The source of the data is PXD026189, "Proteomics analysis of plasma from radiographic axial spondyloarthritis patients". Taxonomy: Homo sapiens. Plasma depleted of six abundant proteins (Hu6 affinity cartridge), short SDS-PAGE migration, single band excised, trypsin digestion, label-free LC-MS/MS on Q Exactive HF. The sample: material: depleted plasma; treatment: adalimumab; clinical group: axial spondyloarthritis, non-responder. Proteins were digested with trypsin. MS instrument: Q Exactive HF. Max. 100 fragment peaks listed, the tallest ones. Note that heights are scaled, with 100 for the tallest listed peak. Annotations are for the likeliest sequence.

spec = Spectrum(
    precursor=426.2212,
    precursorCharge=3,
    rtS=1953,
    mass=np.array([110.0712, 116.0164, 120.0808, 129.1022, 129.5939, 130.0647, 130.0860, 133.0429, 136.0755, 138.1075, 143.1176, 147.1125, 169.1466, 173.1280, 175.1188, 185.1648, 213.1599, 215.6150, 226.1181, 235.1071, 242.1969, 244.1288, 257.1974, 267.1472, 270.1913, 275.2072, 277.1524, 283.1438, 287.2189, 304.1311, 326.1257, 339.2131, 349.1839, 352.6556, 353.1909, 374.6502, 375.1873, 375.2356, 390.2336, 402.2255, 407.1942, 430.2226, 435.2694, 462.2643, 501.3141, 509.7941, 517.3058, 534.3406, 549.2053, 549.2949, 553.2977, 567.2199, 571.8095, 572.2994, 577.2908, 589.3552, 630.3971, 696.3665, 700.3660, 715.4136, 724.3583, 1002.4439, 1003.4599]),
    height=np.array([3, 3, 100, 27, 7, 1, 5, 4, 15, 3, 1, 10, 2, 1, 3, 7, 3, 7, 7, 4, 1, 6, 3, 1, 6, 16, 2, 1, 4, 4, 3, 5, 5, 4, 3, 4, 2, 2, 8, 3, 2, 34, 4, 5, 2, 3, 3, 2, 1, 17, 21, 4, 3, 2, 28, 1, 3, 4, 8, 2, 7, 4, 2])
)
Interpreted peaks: imm F (120.0808) | b3 (430.2226) | b4 (577.2908) | y1-H2O (129.1022) | y4 (553.2977) | a4 (549.2949) | y2 (275.2072) | imm Y (136.0755) | y1 (147.1125) | y5 (700.3660) | y3 (390.2336) | y2-NH3++ (129.5939) | b3++ (215.6150) | b5 (724.3583) | int N[Deamidated]K (244.1288) | b2 (270.1913) | y1-NH3 (130.0860) | a5 (696.3665) | b7 (1002.4439) | imm C(cam) (133.0429) | a3 (402.2255) | y2++ (138.1075) | y2-H2O (257.1974) | y4++ (277.1524) | int YN[Deamidated]K (407.1942) | a2 (242.1969)
Best hit: RLC[Carbamidomethyl]FFYN[Deamidated]KK
Est. probability: 99%
Next best: nothing close
Theoretical neutral mass: 1275.6434 Da
Precursor error: -1.3 ppm
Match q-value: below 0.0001
Protein: Afamin (AFM, P43652)
Location: 122-130
Taxon: Homo sapiens
Measured neutral mass: 1275.642 Da